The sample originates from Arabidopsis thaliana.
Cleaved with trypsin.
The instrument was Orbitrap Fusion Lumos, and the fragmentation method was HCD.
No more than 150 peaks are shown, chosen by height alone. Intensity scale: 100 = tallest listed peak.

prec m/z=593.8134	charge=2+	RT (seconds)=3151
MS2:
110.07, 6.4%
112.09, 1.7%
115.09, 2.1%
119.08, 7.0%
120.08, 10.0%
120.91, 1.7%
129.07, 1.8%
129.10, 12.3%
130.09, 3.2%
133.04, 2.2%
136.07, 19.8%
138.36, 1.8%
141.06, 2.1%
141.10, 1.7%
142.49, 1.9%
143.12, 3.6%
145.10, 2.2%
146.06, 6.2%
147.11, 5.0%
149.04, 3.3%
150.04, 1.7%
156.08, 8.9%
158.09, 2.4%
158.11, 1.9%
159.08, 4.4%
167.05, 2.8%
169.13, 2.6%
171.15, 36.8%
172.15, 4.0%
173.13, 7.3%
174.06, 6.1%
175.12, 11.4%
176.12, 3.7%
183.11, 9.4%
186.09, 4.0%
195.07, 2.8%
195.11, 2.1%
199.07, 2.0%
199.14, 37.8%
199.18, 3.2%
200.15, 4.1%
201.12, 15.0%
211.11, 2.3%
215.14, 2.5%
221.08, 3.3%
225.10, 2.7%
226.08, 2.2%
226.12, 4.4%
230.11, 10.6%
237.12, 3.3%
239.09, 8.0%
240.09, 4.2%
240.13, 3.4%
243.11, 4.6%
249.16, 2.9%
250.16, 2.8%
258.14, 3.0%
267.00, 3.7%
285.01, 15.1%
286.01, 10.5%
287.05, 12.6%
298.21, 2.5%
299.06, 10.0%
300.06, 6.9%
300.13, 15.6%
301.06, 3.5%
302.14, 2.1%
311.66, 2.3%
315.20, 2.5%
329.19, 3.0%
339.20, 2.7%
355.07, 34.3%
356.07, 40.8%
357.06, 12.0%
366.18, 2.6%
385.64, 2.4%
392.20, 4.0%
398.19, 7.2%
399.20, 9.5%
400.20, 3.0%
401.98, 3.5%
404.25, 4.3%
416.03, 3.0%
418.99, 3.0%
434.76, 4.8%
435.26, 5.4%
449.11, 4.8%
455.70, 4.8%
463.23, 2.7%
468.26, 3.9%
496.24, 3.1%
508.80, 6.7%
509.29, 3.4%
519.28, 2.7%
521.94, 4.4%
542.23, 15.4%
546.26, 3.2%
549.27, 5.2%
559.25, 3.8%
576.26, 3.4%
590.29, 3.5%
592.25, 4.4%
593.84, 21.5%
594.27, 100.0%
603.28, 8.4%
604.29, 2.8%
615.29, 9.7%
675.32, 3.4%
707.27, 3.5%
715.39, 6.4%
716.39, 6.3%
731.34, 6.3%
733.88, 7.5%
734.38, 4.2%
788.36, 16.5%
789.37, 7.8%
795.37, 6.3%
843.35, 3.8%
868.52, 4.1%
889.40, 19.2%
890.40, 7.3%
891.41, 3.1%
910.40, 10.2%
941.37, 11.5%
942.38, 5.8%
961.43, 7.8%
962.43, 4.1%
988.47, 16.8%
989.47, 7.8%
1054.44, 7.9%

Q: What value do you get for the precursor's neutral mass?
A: The calculation (m/z − 1.00728) × 2 returns 1185.612 Da.

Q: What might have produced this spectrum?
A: {"VVVTGGAGFVGSH": "confident, 99%"}

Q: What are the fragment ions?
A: [(110.07, "immonium H"), (120.08, "immonium F"), (156.08, "y1"), (171.15, "a2"), (172.15, "a2 isotope"), (186.09, "GGA internal"), (199.14, "b2"), (200.15, "b2 isotope"), (225.10, "y2-18"), (240.13, "VTG-18 internal"), (243.11, "y2"), (258.14, "VTG internal"), (298.21, "b3"), (300.13, "y3"), (302.14, "y6^2"), (366.18, "y8^2"), (399.20, "y4"), (400.20, "y4 isotope"), (546.26, "y5"), (603.28, "y6"), (731.34, "y8"), (788.36, "y9"), (789.37, "y9 isotope"), (889.40, "y10"), (988.47, "y11"), (989.47, "y11 isotope")]

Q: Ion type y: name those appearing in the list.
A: y1, y2, y3, y4, y5, y6, y8, y9, y10 and y11.

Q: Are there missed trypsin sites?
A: No.

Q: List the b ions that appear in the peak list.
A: b2 and b3.